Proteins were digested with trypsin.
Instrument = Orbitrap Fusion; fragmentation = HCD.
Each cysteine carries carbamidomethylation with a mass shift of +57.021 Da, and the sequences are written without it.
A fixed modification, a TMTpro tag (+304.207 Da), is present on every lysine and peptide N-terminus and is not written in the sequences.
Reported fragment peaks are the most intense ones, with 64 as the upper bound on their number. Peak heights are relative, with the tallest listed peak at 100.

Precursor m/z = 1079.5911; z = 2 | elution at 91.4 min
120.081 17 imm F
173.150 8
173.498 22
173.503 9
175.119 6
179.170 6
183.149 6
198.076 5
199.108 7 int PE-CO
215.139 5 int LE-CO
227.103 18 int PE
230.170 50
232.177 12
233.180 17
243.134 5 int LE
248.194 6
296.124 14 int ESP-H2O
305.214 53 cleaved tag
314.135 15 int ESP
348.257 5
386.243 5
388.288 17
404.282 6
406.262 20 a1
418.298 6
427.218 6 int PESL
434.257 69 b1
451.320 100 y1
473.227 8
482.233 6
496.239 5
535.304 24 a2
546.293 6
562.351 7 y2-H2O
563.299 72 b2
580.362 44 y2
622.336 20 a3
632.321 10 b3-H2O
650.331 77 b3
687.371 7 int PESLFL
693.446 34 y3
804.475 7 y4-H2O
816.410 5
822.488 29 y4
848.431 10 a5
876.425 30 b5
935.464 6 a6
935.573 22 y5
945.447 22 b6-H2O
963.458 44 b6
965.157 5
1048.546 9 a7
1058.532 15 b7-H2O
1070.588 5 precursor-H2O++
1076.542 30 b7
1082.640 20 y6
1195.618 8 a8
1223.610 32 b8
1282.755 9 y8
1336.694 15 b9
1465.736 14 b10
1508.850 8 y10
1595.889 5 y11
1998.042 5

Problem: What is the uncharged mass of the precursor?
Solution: 2157.168 Da. Working: subtract the proton mass 1.00728 from the m/z, then multiply by 2.

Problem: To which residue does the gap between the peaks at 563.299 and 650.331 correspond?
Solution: The distance between the peaks is 87.032, which fits the residue mass of serine (S), 87.032.

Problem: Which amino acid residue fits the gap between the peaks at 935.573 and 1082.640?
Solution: A difference of 147.067 is observed; it matches phenylalanine (F), residue mass 147.068.

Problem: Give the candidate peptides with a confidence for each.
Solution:
1. EESPESLFLELEK (99%)